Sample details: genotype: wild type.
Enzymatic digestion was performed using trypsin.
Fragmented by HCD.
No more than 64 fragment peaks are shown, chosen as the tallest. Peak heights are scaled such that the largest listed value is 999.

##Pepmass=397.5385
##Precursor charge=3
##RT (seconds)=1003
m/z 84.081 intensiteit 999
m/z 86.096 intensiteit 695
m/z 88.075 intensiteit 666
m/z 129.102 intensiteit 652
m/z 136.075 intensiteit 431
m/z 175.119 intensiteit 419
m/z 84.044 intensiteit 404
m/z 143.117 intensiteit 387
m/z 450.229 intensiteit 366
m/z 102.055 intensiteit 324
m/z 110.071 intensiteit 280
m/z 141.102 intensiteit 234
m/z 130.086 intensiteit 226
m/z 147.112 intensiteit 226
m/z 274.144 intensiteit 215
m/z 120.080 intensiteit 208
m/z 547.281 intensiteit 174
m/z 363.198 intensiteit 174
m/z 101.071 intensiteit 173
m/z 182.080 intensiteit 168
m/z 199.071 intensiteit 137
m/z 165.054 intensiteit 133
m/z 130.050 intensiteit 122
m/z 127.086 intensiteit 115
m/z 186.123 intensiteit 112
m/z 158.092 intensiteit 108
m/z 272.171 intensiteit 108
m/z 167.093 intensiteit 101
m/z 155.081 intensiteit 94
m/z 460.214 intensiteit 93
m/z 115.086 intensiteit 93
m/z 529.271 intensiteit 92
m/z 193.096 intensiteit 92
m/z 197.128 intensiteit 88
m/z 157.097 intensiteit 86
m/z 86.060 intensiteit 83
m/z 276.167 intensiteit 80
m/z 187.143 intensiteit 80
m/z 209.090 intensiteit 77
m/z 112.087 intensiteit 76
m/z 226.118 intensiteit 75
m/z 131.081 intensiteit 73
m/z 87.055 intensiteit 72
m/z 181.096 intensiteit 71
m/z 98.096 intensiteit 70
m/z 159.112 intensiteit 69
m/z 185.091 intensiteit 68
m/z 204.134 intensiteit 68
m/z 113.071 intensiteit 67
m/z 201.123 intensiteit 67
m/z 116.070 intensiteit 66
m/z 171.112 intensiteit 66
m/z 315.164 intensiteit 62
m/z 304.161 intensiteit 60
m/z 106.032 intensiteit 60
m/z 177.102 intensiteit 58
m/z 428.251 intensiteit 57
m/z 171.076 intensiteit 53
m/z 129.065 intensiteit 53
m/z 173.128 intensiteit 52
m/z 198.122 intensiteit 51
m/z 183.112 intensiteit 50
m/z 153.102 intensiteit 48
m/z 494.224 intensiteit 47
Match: [Carbamidomethyl]-KELSEPSSTR (prob. 0.65); KE[Carbamidomethyl]LSEPSSTR (prob. 0.20); none of these (prob. 0.15)
Peak labels (top candidate):
y1	175.119
y2	276.167
y3	363.198
y4	450.229
y5	547.281
y5++	274.144
b1	186.123
b2	315.164
b3	428.251
y1-NH3	158.092
y5-H2O	529.271
immonium E-H2O	84.044
immonium K-NH3	84.081
immonium L/I	86.096
immonium E	102.055
immonium R-NH3	112.087